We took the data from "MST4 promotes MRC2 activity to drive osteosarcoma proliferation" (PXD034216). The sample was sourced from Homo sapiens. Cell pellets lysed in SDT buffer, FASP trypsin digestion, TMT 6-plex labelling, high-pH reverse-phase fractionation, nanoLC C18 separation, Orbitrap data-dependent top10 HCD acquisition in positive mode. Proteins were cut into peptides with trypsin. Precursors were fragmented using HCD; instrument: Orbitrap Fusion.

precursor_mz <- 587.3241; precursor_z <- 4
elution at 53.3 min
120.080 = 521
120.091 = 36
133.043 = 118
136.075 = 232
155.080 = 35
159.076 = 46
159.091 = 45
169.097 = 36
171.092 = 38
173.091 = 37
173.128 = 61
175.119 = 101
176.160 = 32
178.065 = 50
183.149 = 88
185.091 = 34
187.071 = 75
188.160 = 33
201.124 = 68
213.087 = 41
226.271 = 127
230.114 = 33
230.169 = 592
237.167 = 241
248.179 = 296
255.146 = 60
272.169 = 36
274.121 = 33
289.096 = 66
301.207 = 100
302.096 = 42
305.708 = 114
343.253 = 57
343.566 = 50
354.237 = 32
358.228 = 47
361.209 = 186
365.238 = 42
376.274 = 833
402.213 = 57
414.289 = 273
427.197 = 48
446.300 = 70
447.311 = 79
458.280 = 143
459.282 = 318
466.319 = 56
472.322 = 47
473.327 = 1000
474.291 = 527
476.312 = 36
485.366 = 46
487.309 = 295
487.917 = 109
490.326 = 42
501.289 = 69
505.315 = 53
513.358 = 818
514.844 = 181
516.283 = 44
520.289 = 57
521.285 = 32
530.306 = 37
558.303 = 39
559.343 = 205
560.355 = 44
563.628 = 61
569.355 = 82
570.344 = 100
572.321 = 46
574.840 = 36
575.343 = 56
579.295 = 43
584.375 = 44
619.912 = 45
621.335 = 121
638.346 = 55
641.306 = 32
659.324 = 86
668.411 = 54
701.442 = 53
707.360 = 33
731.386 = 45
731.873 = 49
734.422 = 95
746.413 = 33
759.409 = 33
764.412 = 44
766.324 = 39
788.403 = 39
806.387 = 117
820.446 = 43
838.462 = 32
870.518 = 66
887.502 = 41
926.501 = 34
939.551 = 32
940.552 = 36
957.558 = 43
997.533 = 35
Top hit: (+229.16)-AIVPPYSLC(+57.02)QTGEDLPK(+229.16) [almost certain, 99%]
Mods: a TMT 6/10/11-plex tag on the N-terminus, carbamidomethylation on C9 and a TMT 6/10/11-plex tag on K17
Chemical formula: C100[13C]8H174N22[15N]2O31S
Theoretical neutral mass: 2345.2707 Da
Error: -1.4 ppm
Bonds covered: 9 of 16
Taxon: Homo sapiens
Neutral mass: 2345.267 Da
Order taken from the database: P4-Y6, L8-T11, G12-E13, D14-L15
Fragment assignments: y2 (473.327); y1 (376.274); b3 (513.358); whole tag (230.169); b2 (414.289); y2(2+) (237.167); imm. Y (136.075); imm. C(cam) (133.043); b1 (301.207); b6 (870.518); y4 (701.442); a3 (485.366); b7 (957.558); internal GED (302.096); y6 (887.502); b7-H2O isotope (940.552); b7-H2O (939.551)